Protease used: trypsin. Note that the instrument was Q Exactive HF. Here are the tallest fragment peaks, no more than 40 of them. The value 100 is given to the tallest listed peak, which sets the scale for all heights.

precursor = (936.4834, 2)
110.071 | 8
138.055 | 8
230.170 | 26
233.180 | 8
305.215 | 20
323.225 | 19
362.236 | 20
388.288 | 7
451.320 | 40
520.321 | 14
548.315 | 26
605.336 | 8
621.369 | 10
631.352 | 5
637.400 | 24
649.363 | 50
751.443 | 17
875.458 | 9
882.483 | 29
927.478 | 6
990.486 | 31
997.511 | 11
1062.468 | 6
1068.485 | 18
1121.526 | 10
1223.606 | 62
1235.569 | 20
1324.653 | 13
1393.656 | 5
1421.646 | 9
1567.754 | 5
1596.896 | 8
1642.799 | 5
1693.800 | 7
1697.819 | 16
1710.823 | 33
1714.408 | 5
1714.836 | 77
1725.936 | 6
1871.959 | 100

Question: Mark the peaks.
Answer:
y1	451.320
y2	637.400
y3	751.443
y4	882.483
y5	997.511
y7	1223.606
y8	1324.653
b1	362.236
b2	548.315
b3	649.363
b5	875.458
b6	990.486
b7	1121.526
b8	1235.569
b9	1421.646
b3-H2O	631.352
a2	520.321
a3	621.369
a9	1393.656
parent-H2O++	927.478
parent	1871.959
cleaved tag	305.215

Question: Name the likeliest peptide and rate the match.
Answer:
- [TMTpro]-GWTPEDMNWK[TMTpro] (very high)

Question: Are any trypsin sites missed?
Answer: No.

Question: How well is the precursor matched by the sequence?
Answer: From the calculated m/z, 936.4839, an error of -0.6 ppm follows.

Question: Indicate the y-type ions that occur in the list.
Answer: y1, y2, y3, y4, y5, y7 and y8.